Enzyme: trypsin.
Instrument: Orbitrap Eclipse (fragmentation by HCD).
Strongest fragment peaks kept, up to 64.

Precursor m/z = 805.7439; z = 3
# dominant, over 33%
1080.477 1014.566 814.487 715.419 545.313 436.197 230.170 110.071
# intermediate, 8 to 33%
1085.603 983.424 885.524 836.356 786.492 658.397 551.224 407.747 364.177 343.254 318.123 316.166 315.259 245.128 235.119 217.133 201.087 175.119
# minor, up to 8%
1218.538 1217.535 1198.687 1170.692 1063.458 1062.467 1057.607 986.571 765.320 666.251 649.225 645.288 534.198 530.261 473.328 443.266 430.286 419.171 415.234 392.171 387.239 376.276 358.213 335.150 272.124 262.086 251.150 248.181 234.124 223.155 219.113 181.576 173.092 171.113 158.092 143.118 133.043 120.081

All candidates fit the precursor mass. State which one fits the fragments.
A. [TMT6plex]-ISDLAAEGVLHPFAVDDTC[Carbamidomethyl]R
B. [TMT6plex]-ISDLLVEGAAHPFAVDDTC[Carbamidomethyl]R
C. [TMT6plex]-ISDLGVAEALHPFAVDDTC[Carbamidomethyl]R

C - [TMT6plex]-ISDLGVAEALHPFAVDDTC[Carbamidomethyl]R. Matched fragment ions of the b and y series: 16 for A, 15 for B and 20 for C.

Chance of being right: 0.99
Annotated peaks:
* 110.071 = imm. H
* 120.081 = imm. F
* 133.043 = imm. C(cam)
* 143.118 = internal LG-CO
* 158.092 = y1-NH3
* 171.113 = internal LG
* 173.092 = internal AE-CO
* 175.119 = y1
* 201.087 = internal AE
* 217.133 = internal PF-CO
* 219.113 = internal FA
* 223.155 = internal LH-CO
* 230.170 = whole tag
* 235.119 = internal HP
* 245.128 = internal PF
* 251.150 = internal LH
* 262.086 = internal TC[Carbamidomethyl]
* 272.124 = internal AEA
* 315.259 = a1
* 316.166 = internal PFA
* 318.123 = y2-NH3
* 335.150 = y2
* 343.254 = b1
* 415.234 = internal PFAV
* 419.171 = y3-NH3
* 430.286 = b2
* 436.197 = y3
* 530.261 = internal PFAVD
* 534.198 = y4-NH3
* 545.313 = b3
* 551.224 = y4
* 645.288 = internal PFAVDD
* 649.225 = y5-NH3
* 658.397 = b4
* 666.251 = y5
* 715.419 = b5
* 765.320 = y6
* 786.492 = a6
* 814.487 = b6
* 836.356 = y7
* 885.524 = b7
* 983.424 = y8
* 986.571 = a8
* 1014.566 = b8
* 1057.607 = a9
* 1062.467 = y9-H2O
* 1063.458 = y9-NH3
* 1080.477 = y9
* 1085.603 = b9
* 1170.692 = a10
* 1198.687 = b10
* 1217.535 = y10
* 1218.538 = y10 isotope